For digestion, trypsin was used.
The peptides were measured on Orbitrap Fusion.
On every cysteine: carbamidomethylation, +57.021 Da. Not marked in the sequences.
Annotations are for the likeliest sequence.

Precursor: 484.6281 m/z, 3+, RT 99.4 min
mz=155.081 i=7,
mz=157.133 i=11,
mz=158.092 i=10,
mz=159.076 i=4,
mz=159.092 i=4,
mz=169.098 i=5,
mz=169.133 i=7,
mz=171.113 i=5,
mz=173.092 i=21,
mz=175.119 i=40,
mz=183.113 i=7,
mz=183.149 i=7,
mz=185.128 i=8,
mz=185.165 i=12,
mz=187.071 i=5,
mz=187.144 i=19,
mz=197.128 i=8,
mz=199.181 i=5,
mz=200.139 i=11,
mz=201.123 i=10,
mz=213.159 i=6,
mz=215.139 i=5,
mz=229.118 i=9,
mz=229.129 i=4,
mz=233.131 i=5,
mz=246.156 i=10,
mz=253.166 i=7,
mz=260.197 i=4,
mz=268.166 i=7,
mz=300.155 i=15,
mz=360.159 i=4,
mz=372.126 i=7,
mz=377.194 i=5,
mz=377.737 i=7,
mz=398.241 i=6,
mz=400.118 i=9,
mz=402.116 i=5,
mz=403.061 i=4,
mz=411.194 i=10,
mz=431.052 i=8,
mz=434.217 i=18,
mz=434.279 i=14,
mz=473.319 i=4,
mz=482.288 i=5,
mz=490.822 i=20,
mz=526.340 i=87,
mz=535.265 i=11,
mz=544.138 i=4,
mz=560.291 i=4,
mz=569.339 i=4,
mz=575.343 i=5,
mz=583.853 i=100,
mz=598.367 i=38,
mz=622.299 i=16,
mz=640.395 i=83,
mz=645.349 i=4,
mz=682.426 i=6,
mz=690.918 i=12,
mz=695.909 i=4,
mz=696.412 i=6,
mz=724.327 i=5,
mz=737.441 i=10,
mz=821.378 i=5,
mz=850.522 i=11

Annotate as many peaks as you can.
- b2-H2O, 155.081
- int. AL-CO, 157.133
- y1-NH3, 158.092
- int. DA-CO, 159.076
- int. PA, 169.098
- b2, 173.092
- y1, 175.119
- int. AL, 185.128
- int. DA, 187.071
- int. TL-CO, 187.144
- int. TL-H2O, 197.128
- int. LD-CO, 201.123
- int. TL, 215.139
- int. LD, 229.118
- y2-NH3, 229.129
- y2, 246.156
- b3-H2O, 268.166
- int. LDA, 300.155
- y7²⁺, 377.737
- y8²⁺, 434.279
- y9²⁺, 490.822
- y10²⁺, 526.340
- y11-NH3²⁺, 575.343
- y11²⁺, 583.853
- y6, 598.367
- y12²⁺, 640.395
- y13²⁺, 690.918
- y7-NH3, 737.441
- y8-NH3, 850.522

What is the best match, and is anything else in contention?
ATLDALLRPALAAR, 0.99

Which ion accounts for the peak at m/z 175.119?
The ion y1 accounts for m/z 175.119: the last residue (R), charge 1+.

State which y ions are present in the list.
y1, y2, y6, y7, y8, y9, y10, y11, y12 and y13.